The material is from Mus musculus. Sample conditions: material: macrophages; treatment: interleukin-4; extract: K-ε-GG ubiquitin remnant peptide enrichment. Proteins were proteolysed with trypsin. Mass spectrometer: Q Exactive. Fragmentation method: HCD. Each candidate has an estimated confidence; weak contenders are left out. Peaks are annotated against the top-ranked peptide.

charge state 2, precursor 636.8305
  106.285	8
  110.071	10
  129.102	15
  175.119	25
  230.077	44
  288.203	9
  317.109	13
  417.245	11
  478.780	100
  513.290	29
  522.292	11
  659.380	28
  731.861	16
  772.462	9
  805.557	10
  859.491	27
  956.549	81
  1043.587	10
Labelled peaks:
  175.119 y1
  230.077 b2
  288.203 y2
  317.109 b3
  417.245 y3
  478.780 y7^2
  513.290 y8-18^2
  522.292 y8^2
  659.380 y4
  772.462 y5
  859.491 y6
  956.549 y7
  1043.587 y8
First choice: DNSPSLK(gg)EIR
Conf.: firm, 99%
PTMs: a diglycine remnant of ubiquitin on K7
Chemical formula: C52H89N17O20
Calculated monoisotopic mass: 1271.6470 Da
Precursor error: -0.4 ppm
Share of listed intensity explained: 87%
Bond coverage: 8 of 9
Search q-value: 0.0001
Observed mass: 1271.646 Da
Order not fixed by the main ion series: D1-N2